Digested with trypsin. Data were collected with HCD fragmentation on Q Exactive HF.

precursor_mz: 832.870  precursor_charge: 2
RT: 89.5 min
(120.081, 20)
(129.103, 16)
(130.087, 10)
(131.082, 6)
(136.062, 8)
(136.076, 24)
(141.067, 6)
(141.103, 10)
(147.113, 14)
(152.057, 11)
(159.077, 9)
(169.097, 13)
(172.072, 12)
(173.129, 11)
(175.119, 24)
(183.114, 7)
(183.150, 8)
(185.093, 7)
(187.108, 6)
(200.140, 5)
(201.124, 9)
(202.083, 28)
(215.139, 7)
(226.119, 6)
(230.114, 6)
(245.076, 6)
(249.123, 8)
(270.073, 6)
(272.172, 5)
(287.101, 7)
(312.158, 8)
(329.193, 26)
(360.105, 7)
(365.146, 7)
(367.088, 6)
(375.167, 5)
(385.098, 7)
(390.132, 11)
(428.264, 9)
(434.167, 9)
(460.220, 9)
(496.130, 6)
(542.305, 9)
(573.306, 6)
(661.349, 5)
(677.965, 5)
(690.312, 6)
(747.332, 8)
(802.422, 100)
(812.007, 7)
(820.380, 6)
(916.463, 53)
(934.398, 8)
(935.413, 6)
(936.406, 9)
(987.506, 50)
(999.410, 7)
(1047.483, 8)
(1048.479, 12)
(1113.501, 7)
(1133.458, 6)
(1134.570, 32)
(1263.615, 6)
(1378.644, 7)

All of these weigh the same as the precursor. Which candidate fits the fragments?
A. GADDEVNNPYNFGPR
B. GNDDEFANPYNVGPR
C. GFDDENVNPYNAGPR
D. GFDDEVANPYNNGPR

B

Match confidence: 99%
Fragment assignments: 120.081 immonium F, 136.076 immonium Y, 172.072 b2, 175.119 y1, 245.076 int(DE), 270.073 b3-NH3, 272.172 y2, 287.101 b3, 329.193 y3, 360.105 int(DDE), 375.167 int(NPY), 385.098 b4-NH3, 428.264 y4, 542.305 y5, 747.332 y13(2+), 802.422 y7, 916.463 y8, 987.506 y9, 1134.570 y10, 1263.615 y11, 1378.644 y12